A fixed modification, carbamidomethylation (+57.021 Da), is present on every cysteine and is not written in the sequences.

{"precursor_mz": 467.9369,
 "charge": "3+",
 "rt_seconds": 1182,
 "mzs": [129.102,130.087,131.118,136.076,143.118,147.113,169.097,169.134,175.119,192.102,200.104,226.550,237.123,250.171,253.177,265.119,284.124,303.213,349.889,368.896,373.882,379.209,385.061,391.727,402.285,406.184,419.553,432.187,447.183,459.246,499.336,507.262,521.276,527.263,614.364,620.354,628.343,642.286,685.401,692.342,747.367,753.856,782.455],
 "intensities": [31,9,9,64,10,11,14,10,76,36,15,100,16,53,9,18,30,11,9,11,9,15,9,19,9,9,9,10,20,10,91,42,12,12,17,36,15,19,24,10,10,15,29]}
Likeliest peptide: VAHAQLPADPVKR
Estimated confidence: very strong
Modifications: none; Chemical formula: C62H104N20O17; Theoretical neutral mass: 1400.7888 Da; Mass error: +0.0 ppm; Bonds covered: 9 of 12
Identified fragments:
ion	m/z
y(1)	175.12
y(2)	303.21
y(3)	402.29
y(4)	499.34
y(4)^2	250.17
y(5)	614.36
y(6)	685.40
y(7)	782.46
y(7)^2	391.73
b(4)	379.21
b(5)	507.26
b(6)	620.35
a(2)	143.12
PA internal	169.10
AQ internal	200.10
PAD internal	284.12

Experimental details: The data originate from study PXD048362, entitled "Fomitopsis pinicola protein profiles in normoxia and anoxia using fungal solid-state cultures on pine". The sample is from Fomitopsis pinicola. The sample was digested using trypsin. Tandem mass spectra were obtained on Orbitrap Exploris 480.